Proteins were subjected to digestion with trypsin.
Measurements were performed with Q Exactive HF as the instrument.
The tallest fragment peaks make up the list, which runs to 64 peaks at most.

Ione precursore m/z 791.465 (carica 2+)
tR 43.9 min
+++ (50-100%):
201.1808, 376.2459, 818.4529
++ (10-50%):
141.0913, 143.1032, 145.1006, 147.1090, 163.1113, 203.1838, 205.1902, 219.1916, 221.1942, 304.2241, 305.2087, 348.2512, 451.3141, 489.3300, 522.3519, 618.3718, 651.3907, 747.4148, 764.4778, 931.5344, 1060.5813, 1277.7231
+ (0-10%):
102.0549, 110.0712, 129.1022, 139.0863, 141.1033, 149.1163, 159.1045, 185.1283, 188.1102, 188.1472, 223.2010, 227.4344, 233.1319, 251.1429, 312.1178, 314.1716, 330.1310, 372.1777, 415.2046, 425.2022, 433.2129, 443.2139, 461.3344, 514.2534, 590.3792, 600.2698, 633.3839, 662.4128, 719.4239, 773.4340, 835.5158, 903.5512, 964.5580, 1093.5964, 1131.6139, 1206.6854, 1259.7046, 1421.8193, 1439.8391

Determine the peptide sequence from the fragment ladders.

The uncharged mass of the precursor at m/z 791.465 (2+) is 1580.915 Da.

The y series is read from the C-terminus and starts from water plus a proton (19.018):
y1 451.3141: +432.2963 = K(+304.21)
y2 522.3519: +71.0378 = A
y3 651.3907: +129.0388 = E
y4 764.4778: +113.0871 = L/I
y5 835.5158: +71.0380 = A
y6 964.5580: +129.0422 = E
y7 1093.5964: +129.0384 = E
y8 1206.6854: +113.0890 = L/I
Last y ion to whole peptide (MH+): 375.24 = A with the terminal +304.21

In the b series, reading runs from the N-terminus and begins at a proton (1.007):
b1 376.2459: +375.2386 = A with the terminal +304.21
b2 489.3300: +113.0841 = L/I
b3 618.3718: +129.0418 = E
b4 747.4148: +129.0430 = E
b5 818.4529: +71.0381 = A
b6 931.5344: +113.0815 = L/I
b7 1060.5813: +129.0469 = E
b8 1131.6139: +71.0326 = A
MH+ less water exceeds the last b ion by 432.30, corresponding to K(+304.21)

The peptide (itraq8)-ALEEALEAK(itraq8) is the match, with a theoretical mass of 1580.923 Da. The steps do not tell L from I, so the letters chosen there are not shown by the ladders.

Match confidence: 0.99
Ions assigned: E immonium 102.0549; internal AL 185.1283; whole tag 305.2087; internal EAL 314.1716; a1 348.2512; b1 376.2459; internal LEEA 443.2139; y1 451.3141; a2 461.3344; b2 489.3300; y2 522.3519; a3 590.3792; b3 618.3718; y3-H2O 633.3839; y3 651.3907; a4 719.4239; b4 747.4148; y4 764.4778; b5 818.4529; y5 835.5158; b6 931.5344; y6 964.5580; b7 1060.5813; y7 1093.5964; b8 1131.6139; y8 1206.6854